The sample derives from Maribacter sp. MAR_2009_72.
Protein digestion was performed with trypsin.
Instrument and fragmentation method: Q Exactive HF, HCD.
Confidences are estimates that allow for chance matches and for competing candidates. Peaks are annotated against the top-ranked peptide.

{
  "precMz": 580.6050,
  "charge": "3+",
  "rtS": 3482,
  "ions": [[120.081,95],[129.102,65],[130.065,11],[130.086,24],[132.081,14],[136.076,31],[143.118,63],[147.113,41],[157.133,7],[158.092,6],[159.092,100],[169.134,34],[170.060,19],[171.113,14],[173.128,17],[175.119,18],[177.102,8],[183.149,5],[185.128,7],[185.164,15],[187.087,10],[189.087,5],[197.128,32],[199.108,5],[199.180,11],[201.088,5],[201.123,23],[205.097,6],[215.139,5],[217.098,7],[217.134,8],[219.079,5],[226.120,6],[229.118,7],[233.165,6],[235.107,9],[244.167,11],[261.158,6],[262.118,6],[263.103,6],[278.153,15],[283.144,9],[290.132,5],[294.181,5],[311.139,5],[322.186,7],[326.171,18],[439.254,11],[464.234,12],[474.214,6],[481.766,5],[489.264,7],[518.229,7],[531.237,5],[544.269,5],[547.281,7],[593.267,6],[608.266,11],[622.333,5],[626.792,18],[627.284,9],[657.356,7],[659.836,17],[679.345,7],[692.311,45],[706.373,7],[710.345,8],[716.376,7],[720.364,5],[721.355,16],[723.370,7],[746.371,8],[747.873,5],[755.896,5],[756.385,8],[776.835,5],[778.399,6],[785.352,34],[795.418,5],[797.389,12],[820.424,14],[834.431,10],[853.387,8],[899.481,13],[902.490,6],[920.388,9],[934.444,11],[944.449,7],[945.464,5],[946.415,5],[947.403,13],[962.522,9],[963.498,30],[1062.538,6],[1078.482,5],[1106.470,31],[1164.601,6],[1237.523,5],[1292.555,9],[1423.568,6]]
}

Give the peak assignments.
147.113,y1+
278.153,y2+
464.234,y3+
853.387,y6+
626.792,y9++
692.311,y10++
785.352,y11++
171.113,b2+
129.102,y1-H2O+
130.086,y1-NH3+
776.835,y11-NH3++
143.118,a2+
531.237,int. MNRE
136.076,immonium Y
159.092,immonium W

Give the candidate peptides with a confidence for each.
GLWMNREPYEWMK 99%

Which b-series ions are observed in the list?
b2.

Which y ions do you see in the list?
y1, y2, y3, y6, y9, y10 and y11.